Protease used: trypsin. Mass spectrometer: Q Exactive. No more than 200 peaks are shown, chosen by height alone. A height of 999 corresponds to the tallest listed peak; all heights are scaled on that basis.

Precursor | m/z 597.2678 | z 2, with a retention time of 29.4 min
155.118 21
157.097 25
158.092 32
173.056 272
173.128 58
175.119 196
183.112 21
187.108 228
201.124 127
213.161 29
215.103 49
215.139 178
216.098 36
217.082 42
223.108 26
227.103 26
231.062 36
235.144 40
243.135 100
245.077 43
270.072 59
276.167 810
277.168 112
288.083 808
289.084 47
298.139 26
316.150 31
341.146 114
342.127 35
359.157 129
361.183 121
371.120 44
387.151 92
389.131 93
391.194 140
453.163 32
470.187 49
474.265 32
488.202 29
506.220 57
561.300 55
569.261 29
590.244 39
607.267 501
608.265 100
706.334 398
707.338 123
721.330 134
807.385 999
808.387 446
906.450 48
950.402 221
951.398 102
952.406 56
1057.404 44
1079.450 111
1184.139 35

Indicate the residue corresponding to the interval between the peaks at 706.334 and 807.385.
For a gap of 101.051, the match is threonine (T), with residue mass 101.048.

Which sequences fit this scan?
GDDVTVTDDTR, very high, 99%

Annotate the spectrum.
175.12	y1
276.17	y2
391.19	y3
506.22	y4
607.27	y5
706.33	y6
807.39	y7
906.45	y8
173.06	b2
288.08	b3
387.15	b4
488.20	b5
158.09	y1-NH3
590.24	y5-NH3
270.07	b3-H2O
470.19	b5-H2O
569.26	b6-H2O
359.16	a4
173.13	internal-VT-CO
183.11	internal-VT-H2O
187.11	internal-DV-CO
201.12	internal-VT
215.10	internal-DV
217.08	internal-TD
231.06	internal-DD
298.14	internal-DVT-H2O
316.15	internal-DVT
277.17	y2 iso1
289.08	b3 iso1
608.27	y5 iso1
707.34	y6 iso1
808.39	y7 iso1

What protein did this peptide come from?
Phosphoglycerate kinase (PGK1, B8BXW2, Thalassiosira pseudonana), residues 12 to 22.

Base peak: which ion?
What appears at m/z 807.385 is y7, namely the last 7 residues (TVTDDTR), charge 1+.

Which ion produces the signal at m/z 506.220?
The peak at m/z 506.220 is y4: the last 4 residues (DDTR), charge 1+.